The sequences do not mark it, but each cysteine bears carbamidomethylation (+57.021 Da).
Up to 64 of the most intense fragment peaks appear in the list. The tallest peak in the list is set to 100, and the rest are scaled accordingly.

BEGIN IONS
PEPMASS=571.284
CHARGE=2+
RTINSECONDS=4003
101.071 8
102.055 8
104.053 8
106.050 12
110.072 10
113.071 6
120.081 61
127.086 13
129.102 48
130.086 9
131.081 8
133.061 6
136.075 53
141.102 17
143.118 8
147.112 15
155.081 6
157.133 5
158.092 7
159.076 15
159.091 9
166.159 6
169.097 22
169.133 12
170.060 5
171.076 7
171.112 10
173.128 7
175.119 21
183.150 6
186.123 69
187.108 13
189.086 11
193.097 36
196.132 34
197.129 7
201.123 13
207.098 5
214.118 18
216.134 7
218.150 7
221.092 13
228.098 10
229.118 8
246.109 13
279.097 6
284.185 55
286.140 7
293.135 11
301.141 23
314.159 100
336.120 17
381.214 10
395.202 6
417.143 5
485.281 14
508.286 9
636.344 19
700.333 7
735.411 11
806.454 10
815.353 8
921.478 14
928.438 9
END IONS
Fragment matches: 147.11 y_1; 218.15 y_2; 381.21 y_3; 700.33 y_6; 815.35 y_7; 928.44 y_8; 214.12 b_2; 129.10 y_1-H2O; 130.09 y_1-NH3; 201.12 y_2-NH3; 186.12 a_2; 104.05 immonium M; 136.08 immonium Y
Sequence: NVIDSMTYAK
Posterior probability: 99%
Modifications: none
Elemental formula: C49H80N12O17S

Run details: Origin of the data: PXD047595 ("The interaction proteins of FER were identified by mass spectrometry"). Sampled organism(s): Arabidopsis thaliana. Cleaved with trypsin. The spectra come from Q Exactive Plus, and fragmentation was by HCD.